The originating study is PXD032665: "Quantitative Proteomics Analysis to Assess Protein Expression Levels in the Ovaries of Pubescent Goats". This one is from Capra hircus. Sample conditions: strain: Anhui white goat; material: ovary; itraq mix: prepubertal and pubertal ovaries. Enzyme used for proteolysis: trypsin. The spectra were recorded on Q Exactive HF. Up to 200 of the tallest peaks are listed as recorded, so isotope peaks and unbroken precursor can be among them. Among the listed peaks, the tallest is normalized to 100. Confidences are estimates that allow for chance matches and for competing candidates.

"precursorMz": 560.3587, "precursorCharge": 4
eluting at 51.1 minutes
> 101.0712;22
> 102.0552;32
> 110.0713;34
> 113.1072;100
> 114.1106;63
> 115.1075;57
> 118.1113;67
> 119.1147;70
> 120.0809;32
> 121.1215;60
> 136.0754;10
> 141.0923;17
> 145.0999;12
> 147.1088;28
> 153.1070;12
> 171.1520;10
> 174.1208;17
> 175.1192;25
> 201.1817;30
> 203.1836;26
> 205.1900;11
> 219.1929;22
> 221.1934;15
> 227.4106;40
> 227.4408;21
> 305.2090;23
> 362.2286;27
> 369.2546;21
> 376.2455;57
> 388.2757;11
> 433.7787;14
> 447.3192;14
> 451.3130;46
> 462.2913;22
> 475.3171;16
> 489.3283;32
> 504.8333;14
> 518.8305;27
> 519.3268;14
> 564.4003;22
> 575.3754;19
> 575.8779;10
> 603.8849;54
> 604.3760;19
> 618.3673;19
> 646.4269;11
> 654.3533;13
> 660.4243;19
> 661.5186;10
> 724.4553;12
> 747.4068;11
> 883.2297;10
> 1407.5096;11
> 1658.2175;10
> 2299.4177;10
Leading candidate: (itraq8)-K(itraq8)EGLLGLQNLLK(itraq8) (very strong, 99%)
Mods: an iTRAQ 8-plex tag on the N-terminus, an iTRAQ 8-plex tag on K1 and an iTRAQ 8-plex tag on K12
Formula: C81[13C]21H180N25[15N]3O26
Monoisotopic mass: 2237.4239 Da
Precursor error: -8.1 ppm
Share of listed intensity explained: 53%
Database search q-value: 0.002
Labelled peaks:
mz,ion
451.3130,y1+
564.4003,y2+
369.2546,b1++
433.7787,b2++
462.2913,b3++
518.8305,b4++
575.3754,b5++
603.8849,b6++
660.4243,b7++
724.4553,b8++
101.0712,Q immonium
102.0552,E immonium
305.2090,whole tag
113.1072,reporter ion
114.1106,reporter ion
115.1075,reporter ion
118.1113,reporter ion
119.1147,reporter ion
121.1215,reporter ion
575.8779,b5++ isotope